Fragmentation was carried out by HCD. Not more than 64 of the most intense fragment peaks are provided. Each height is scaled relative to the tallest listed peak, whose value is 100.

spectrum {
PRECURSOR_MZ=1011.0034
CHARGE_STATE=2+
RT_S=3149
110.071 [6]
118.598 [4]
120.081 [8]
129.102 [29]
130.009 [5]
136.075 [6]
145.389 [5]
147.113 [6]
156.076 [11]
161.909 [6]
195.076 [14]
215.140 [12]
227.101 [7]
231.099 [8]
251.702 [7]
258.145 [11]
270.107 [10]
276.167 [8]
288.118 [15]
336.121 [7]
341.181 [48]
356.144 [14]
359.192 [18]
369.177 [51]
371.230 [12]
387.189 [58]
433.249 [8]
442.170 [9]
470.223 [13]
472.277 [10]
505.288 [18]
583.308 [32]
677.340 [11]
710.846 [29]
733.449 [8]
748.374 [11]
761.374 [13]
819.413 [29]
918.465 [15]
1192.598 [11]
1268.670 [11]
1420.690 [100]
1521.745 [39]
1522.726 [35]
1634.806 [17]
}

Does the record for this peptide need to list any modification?
The answer is no.

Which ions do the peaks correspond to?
{"156.08": "y1 +H", "505.29": "y4 +HLV", "677.34": "y6 +GD", "748.37": "y7 +A", "819.41": "y8 +A", "918.47": "y9 +V", "1420.69": "y13", "710.85": "y13++", "1521.75": "y14 +T", "761.37": "y14++", "1634.81": "y15 +I", "231.10": "b2 +ET", "288.12": "b3 +G", "387.19": "b4 +V", "270.11": "b3-H2O", "369.18": "b4-H2O", "583.31": "b6-H2O", "359.19": "a4", "215.14": "internal-IT", "227.10": "internal-PE", "258.15": "internal-TGV", "356.14": "internal-PEE", "371.23": "internal-TGVI", "110.07": "H immonium", "120.08": "F immonium"}

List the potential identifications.
ETGVITPEEFVAAGDHLVH (99%)

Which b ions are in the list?
b2, b3 and b4.